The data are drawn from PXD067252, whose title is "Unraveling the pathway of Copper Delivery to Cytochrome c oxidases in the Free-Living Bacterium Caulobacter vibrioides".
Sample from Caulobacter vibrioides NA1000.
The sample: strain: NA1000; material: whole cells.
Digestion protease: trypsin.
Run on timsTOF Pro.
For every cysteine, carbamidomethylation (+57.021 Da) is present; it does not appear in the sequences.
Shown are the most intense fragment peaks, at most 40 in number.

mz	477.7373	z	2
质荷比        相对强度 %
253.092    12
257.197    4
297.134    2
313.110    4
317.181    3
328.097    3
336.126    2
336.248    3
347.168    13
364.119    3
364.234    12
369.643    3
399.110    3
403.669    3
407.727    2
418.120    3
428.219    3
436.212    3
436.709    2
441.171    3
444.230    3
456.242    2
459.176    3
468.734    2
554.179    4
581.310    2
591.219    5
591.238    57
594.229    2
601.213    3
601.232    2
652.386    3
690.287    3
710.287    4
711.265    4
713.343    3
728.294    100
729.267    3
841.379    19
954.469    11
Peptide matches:
1. LLHDEGDR [99%]
PTMs: none; Chemical formula: C39H63N13O15; Precursor error: +3.5 ppm; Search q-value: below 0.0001; Order taken from the database: D4-E5, G6-R8
Identified fragments:
728.29,y6
591.24,y5
841.38,y7
347.17,y3
253.09,int HD
364.23,b3
954.47,parent
711.27,y6-17
710.29,y6-18
468.73,parent-18(2+)